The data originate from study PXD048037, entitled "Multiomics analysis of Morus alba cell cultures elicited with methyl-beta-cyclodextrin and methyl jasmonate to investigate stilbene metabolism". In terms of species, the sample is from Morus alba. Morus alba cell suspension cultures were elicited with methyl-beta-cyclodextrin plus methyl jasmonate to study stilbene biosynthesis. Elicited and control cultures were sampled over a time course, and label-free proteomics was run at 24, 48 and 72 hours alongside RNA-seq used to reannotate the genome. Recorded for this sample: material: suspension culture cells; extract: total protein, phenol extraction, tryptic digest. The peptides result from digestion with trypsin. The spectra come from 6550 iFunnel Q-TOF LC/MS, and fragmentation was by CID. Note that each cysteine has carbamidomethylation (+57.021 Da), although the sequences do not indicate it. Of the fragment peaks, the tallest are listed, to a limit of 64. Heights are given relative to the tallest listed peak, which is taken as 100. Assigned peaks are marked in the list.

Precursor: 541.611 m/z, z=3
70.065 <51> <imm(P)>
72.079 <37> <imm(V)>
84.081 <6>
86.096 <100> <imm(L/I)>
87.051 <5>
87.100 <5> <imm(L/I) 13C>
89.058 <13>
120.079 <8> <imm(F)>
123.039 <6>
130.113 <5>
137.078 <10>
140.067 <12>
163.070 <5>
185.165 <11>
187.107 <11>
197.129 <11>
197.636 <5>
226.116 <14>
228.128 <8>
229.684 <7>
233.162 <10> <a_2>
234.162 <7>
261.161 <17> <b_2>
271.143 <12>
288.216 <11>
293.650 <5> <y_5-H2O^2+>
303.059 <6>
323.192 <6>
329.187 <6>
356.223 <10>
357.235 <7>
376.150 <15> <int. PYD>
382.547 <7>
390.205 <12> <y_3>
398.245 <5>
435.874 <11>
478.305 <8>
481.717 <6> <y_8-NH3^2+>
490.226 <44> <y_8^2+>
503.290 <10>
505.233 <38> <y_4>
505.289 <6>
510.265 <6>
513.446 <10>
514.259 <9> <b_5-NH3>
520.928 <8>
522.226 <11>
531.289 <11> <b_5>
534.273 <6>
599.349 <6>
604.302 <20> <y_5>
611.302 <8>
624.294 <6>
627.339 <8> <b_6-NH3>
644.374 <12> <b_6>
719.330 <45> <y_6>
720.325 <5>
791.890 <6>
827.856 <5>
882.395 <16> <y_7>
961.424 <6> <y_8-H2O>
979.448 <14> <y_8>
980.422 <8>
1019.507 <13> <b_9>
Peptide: IFVGNLPYDVDSQR
Estimated confidence: almost certain
Mods: none | Molecular formula: C73H111N19O23 | Calculated mass: 1621.8100 Da | Bonds covered: 8 of 13 | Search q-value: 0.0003 | From protein: 31 kDa ribonucleoprotein (L484_018949, W9RV57) | Observed mass: 1621.811 Da | Order taken from the database: I1-F2, V3-N5, S12-R14